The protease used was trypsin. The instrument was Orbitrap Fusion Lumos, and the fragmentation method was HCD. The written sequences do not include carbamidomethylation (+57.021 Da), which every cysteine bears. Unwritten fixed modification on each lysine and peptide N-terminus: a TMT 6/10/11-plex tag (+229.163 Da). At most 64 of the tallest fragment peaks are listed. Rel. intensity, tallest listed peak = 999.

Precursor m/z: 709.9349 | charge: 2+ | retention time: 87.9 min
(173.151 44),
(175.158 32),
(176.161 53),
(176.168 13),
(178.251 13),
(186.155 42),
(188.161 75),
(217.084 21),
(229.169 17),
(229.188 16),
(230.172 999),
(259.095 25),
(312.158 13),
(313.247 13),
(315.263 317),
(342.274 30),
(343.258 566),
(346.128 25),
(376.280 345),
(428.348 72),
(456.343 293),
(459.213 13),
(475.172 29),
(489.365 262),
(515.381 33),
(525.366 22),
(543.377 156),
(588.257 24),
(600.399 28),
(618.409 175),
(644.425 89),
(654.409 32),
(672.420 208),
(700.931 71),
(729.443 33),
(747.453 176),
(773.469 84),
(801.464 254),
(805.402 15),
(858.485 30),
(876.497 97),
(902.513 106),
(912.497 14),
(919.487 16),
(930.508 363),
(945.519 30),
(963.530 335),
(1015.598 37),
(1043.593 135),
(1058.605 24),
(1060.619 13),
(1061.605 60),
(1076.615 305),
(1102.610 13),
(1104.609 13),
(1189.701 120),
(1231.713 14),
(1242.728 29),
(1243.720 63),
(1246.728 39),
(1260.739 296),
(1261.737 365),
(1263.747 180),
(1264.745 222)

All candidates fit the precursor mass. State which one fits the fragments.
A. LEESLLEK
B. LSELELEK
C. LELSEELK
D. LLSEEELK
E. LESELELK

LLSEEELK, option D. Matched b and y ions stand at 6 for A, 8 for B, 10 for C, 14 for D and 8 for E.

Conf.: very strong, 99%
Fragment assignments:
y1+: 376.280
y2+: 489.365
y3+: 618.409
y4+: 747.453
y5+: 876.497
y6+: 963.530
y7+: 1076.615
b1+: 343.258
b2+: 456.343
b3+: 543.377
b4+: 672.420
b5+: 801.464
b6+: 930.508
b7+: 1043.593
y3-H2O+: 600.399
y4-H2O+: 729.443
y5-H2O+: 858.485
y6-H2O+: 945.519
y7-H2O+: 1058.605
b3-H2O+: 525.366
b4-H2O+: 654.409
b6-H2O+: 912.497
a1+: 315.263
a2+: 428.348
a3+: 515.381
a4+: 644.425
a5+: 773.469
a6+: 902.513
a7+: 1015.598
p-H2O++: 700.931
internal-SE: 217.084
internal-EE: 259.095
internal-SEE: 346.128
internal-LSEE: 459.213
internal-SEEE: 475.172
tag ion: 230.172